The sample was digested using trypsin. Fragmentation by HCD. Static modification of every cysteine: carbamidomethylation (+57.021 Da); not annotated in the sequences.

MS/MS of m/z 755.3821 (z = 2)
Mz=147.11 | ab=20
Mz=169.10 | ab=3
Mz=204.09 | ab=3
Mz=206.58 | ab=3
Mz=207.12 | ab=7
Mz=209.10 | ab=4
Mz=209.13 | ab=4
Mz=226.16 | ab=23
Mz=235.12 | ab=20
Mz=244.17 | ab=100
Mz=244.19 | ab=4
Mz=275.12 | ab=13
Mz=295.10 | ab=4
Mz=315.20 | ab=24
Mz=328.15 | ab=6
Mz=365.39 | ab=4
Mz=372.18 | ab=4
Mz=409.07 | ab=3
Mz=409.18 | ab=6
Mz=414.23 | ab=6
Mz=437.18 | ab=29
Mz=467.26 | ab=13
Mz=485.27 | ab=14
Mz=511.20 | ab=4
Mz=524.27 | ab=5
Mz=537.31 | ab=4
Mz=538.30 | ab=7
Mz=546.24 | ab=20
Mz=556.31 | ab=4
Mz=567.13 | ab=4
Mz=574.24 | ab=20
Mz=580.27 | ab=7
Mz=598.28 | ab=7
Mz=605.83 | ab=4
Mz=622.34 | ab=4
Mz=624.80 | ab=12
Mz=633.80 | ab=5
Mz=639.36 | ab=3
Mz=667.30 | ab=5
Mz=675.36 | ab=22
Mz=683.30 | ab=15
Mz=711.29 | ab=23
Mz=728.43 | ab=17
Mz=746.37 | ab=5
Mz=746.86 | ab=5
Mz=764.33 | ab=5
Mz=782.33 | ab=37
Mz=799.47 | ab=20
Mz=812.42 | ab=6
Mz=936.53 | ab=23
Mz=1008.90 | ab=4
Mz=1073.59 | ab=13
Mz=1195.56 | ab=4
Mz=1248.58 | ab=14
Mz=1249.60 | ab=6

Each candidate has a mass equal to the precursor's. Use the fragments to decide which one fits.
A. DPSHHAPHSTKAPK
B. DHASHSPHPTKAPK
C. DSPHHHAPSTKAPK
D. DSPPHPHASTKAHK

C: DSPHHHAPSTKAPK.

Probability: 0.99
What each peak is:
147.11  y1
169.10  internal AP
207.12  internal PH-CO
209.10  internal HA
226.16  y2-H2O
235.12  internal PH
244.17  y2
275.12  internal HH
315.20  y3
372.18  internal PHH
409.18  a4
414.23  internal PSTK
437.18  b4
485.27  internal PSTKA
537.31  y10++
546.24  a5
574.24  b5
580.27  internal PHHHA
598.28  b11++
605.83  y11++
624.80  b12-H2O++
633.80  b12++
683.30  a6
711.29  b6
728.43  y7
746.37  parent-H2O++
746.86  parent-NH3++
764.33  b7-H2O
782.33  b7
799.47  y8
936.53  y9
1073.59  y10
1195.56  b11
1248.58  b12-H2O